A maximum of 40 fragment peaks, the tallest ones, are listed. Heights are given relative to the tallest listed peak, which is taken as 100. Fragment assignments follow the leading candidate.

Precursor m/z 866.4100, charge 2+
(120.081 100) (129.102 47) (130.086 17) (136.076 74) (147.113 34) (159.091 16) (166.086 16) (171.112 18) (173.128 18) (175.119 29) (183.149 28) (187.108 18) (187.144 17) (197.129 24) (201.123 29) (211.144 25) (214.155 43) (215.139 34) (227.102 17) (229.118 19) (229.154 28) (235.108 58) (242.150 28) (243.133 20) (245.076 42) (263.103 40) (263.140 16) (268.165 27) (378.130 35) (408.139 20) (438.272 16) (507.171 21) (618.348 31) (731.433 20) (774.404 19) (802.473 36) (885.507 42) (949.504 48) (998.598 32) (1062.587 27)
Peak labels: 147.113: y1 +K, 618.348: y5, 731.433: y6 +I, 802.473: y7 +A, 949.504: y8 +M[+15.9949], 1062.587: y9 +I, 263.103: b2 +DF, 378.130: b3 +D, 507.171: b4 +E, 129.102: y1-18, 130.086: y1-17, 885.507: y8-64, 235.108: a2, 187.144: internal-TI-28, 197.129: internal-TI-18, 215.139: internal-TI, 243.133: internal-IE, 245.076: internal-DE, 408.139: internal-DEY, 120.081: imm(F), 136.076: imm(Y)
Putative IDs:
- DFDEYIM[+15.9949]AIEQTIK (confidence 0.99)
PTMs: oxidation on M7 | Theoretical neutral mass: 1730.8073 Da | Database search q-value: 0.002 | Organism: Homo sapiens | Specificity: one end was not made by the enzyme

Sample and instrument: The biological material was derived from Homo sapiens. Conditions of this sample: material: dental calculus (archaeological). Enzyme used for proteolysis: trypsin. Fragmentation was carried out by HCD, with Q Exactive Plus as the instrument.